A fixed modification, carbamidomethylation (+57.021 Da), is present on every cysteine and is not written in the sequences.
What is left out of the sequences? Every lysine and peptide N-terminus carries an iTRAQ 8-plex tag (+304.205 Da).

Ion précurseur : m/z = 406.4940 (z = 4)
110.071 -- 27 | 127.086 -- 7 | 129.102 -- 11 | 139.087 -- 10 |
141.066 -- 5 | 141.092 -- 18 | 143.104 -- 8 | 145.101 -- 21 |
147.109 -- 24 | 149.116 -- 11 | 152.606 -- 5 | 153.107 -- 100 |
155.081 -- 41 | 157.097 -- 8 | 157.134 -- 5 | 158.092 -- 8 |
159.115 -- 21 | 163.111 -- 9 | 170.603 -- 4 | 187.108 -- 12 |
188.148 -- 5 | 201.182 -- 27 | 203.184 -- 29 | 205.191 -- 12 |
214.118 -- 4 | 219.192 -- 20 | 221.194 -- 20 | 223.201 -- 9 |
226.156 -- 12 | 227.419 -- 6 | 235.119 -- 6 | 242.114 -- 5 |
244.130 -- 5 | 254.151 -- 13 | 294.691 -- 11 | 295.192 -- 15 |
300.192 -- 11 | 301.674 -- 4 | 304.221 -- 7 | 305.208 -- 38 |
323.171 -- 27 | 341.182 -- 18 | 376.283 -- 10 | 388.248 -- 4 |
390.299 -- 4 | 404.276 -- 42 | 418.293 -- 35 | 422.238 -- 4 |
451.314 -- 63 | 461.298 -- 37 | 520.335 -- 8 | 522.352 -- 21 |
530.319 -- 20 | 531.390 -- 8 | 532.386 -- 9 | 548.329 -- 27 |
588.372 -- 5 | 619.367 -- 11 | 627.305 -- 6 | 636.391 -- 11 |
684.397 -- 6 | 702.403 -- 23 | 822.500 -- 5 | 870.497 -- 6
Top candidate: VGSPGVSVNAK, confident
Molecular formula: C57[13C]14H123N19[15N]2O21; Explained intensity: 32%; Cleavages seen: 7 of 10; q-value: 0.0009; Species: Capra hircus; Neutral mass: 1621.947 Da
Fragment annotation: 305.208 cleaved tag, 376.283 a1, 404.276 b1, 451.314 y1, 461.298 b2, 520.335 a3, 522.352 y2, 530.319 b3-H2O, 548.329 b3, 619.367 y3-NH3, 636.391 y3, 684.397 b5-H2O, 702.403 b5, 870.497 b7-H2O

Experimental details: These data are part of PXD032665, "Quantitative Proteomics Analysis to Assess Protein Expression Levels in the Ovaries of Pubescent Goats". Sample from Capra hircus. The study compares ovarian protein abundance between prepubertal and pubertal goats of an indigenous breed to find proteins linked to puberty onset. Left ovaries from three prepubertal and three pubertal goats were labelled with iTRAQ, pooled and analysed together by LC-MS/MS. Protein cleavage by trypsin. Measured on Q Exactive HF.